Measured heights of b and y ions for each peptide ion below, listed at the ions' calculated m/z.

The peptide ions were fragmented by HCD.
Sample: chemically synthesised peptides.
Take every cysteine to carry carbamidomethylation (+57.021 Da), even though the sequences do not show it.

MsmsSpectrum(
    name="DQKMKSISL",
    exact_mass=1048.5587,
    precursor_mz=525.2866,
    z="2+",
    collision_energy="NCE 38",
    Mz=np.array([219.1339,132.1019,244.0928,806.4804,503.2282,678.3855,547.3450,718.3552,372.1878,831.4393,359.6812,631.3232,403.7439,918.4713]),
    intensity=np.array([100,60,34,27,26,21,19,15,10,6,5,5,4,4]),
    ion=["y2","y1","b2","y7","b4","y6","y5","b6","b3","b7","b6^2","b5","y7^2","b8"]
)

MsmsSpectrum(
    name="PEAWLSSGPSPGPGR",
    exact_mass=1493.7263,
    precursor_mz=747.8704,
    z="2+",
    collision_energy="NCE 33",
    Mz=np.array([898.4377,298.1397,227.1026,1011.5218,811.4057,724.3737,1268.6382,483.2674,1197.6011,484.2191,667.3522,597.3031,329.1932,1397.6808,175.1190,386.2146,684.3351,232.1404]),
    intensity=np.array([100,97,65,61,35,30,28,27,25,22,21,9,6,6,5,4,3,1]),
    ion=["y10","b3","b2","y11","y9","y8","y13","y5","y12","b4","y7","b5","y3","y14","y1","y4","b6","y2"]
)

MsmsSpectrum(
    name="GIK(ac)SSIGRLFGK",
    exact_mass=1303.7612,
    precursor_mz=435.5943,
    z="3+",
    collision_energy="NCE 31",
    Mz=np.array([482.7823,567.8351,677.4093,964.5574,877.5254,790.4934,439.2664,204.1343,171.1128,395.7503,147.1128,258.1448,341.2183,351.2027,339.2083,464.2867,620.3879]),
    intensity=np.array([100,85,59,44,40,30,29,26,25,22,19,19,12,10,6,3,2]),
    ion=["y9^2","y10^2","y6","y9","y8","y7","y8^2","y2","b2","y7^2","y1","b5^2","b3","y3","y6^2","y4","y5"]
)

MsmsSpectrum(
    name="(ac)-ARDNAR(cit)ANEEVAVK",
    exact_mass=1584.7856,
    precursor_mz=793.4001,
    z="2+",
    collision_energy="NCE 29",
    Mz=np.array([1170.5134,585.7603,147.1128,317.2183,246.1812,1340.6189,635.2946,521.2390,727.3482,416.2867,1269.5818,1439.6874,859.4520,670.8131,912.4282,798.3853,1041.4708,788.4149,570.2631]),
    intensity=np.array([100,99,97,95,84,84,79,73,56,52,49,47,39,28,28,27,17,15,14]),
    ion=["b10","b10^2","y1","y3","y2","b12","b11^2","b9^2","b6","y4","b11","b13","y8","b12^2","b8","b7","b9","y7","b5"]
)

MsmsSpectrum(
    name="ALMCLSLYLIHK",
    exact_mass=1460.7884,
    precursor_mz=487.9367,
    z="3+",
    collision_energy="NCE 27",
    Mz=np.array([639.3409,873.5193,573.8206,986.6033,185.1284,673.4032,284.1717,510.3398,786.4872,397.2558,1146.6340,493.8053,695.8829,147.1128,337.2052,476.1996,255.6736,316.1689,393.7473,437.2633,676.3157]),
    intensity=np.array([100,54,52,40,38,32,24,19,16,13,11,9,8,7,5,3,2,2,2,2,2]),
    ion=["y10^2","y7","y9^2","y8","b2","y5","y2","y4","y6","y3","y9","y8^2","y11^2","y1","y5^2","b4","y4^2","b3","y6^2","y7^2","b6"]
)

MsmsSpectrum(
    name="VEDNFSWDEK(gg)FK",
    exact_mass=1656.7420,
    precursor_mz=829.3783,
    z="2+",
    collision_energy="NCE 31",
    Mz=np.array([1053.5000,966.4680,780.3887,229.1183,1200.5684,665.3617,1429.6383,536.3191,294.1812,344.1452,605.2566,458.1881,147.1128,1314.6113,600.7878,779.8441,692.2886,715.3228,1558.6809]),
    intensity=np.array([100,47,40,32,26,23,21,20,16,15,15,12,10,9,5,4,3,3,2]),
    ion=["y7","y6","y5","b2","y8","y4","y10","y3","y2","b3","b5","b4","y1","y9","y8^2","y11^2","b6","y10^2","y11"]
)

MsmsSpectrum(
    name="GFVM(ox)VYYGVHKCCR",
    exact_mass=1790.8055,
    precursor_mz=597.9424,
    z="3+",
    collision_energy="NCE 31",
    Mz=np.array([671.3132,621.7790,744.8309,205.0972,713.3327,540.2473,760.3341,916.4240,794.3651,623.2752,304.1656,458.7156,1079.4873,380.6707,495.1802,175.1190,451.2010,1242.5507,859.4025,335.1496,430.2049,550.2694,1341.6190,649.3235]),
    intensity=np.array([100,89,88,41,40,38,30,26,24,23,20,17,15,14,14,12,11,10,4,2,2,2,2,1]),
    ion=["y10^2","y9^2","y11^2","b2","b6","y8^2","y5","y7","y12^2","y4","b3","y7^2","y8","y5^2","y3","y1","b4","y9","y6","y2","y6^2","b5","y10","b11^2"]
)

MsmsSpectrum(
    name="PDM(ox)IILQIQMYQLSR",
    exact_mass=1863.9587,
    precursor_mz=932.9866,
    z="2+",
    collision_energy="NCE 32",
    Mz=np.array([360.1224,1279.6827,473.2065,1166.5986,925.4560,1038.5400,1392.7667,586.2905,797.3975,213.0870,666.3569,699.3746,175.1190,503.2936,375.2350,827.4332,1505.8508,262.1510,940.5172]),
    intensity=np.array([100,99,79,68,51,45,38,33,18,16,15,14,11,10,9,9,8,7,6]),
    ion=["b3","y10","b4","y9","y7","y8","y11","b5","y6","b2","y5","b6","y1","y4","y3","b7","y12","y2","b8"]
)

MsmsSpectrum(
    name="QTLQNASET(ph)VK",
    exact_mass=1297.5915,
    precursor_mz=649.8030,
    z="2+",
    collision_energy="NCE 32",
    Mz=np.array([828.3499,147.1128,643.2698,230.1135,714.3069,1069.4926,246.1812,343.1976]),
    intensity=np.array([100,80,64,53,50,35,30,19]),
    ion=["y7","y1","y5","b2","y6","y9","y2","b3"]
)

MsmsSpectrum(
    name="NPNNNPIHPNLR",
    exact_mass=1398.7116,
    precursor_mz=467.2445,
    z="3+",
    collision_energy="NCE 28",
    Mz=np.array([499.2987,423.7509,636.3576,318.6824,594.8152,537.7938,250.1530,480.7723,212.1030,554.2318,440.1888,643.3416,846.4944,375.2245,326.1459,175.1190,402.2459,749.4417,764.3686,451.2174]),
    intensity=np.array([100,94,42,39,27,25,18,15,13,11,9,9,9,8,5,4,3,3,3,1]),
    ion=["y4","y7^2","y5","y5^2","y10^2","y9^2","y4^2","y8^2","b2","b5","b4","y11^2","y7","y6^2","b3","y1","y3","y6","b7","b8^2"]
)